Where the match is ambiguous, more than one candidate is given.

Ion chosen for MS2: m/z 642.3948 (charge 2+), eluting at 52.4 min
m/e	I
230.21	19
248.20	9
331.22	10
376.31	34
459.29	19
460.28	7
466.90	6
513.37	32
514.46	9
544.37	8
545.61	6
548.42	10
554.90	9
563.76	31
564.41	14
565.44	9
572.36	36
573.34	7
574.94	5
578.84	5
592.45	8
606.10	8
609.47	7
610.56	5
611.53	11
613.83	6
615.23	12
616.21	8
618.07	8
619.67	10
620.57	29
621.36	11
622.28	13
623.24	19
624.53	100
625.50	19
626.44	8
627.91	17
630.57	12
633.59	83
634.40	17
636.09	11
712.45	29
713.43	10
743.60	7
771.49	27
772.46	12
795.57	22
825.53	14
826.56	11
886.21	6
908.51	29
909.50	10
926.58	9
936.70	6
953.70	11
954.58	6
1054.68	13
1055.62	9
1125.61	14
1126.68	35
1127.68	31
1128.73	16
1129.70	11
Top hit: (tmt)-TQLAQHK(tmt) (0.95)
Modifications: a TMT 6/10/11-plex tag on the N-terminus and a TMT 6/10/11-plex tag on K7; Share of listed intensity explained: 39%; Cleavages seen: 5 of 6; Protein match: Dystonin (DST, Q03001); Location: 6742-6748; Protein's organism: Homo sapiens; Neutral mass: 1282.775 Da; Residues the ladder does not order: A4-Q5
Assignments: y1 at 376.31 | y2 at 513.37 | y4 at 712.45 | y5 at 825.53 | y6 at 953.70 | b1 at 331.22 | b2 at 459.29 | b3 at 572.36 | b5 at 771.49 | b6 at 908.51 | y6-NH3 at 936.70 | a3 at 544.37 | a5 at 743.60 | p-H2O++ at 633.59 | b2 isotope at 460.28 | y2 isotope at 514.46 | b3 isotope at 573.34 | y4 isotope at 713.43 | b5 isotope at 772.46 | b6 isotope at 909.50 | y6 isotope at 954.58

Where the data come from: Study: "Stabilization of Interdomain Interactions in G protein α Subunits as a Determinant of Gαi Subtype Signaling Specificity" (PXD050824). The origin of the sample is Homo sapiens. Proteins were proteolysed with trypsin. These are CID spectra acquired on Orbitrap Fusion. Expect fragment mass errors of up to 0.5 m/z.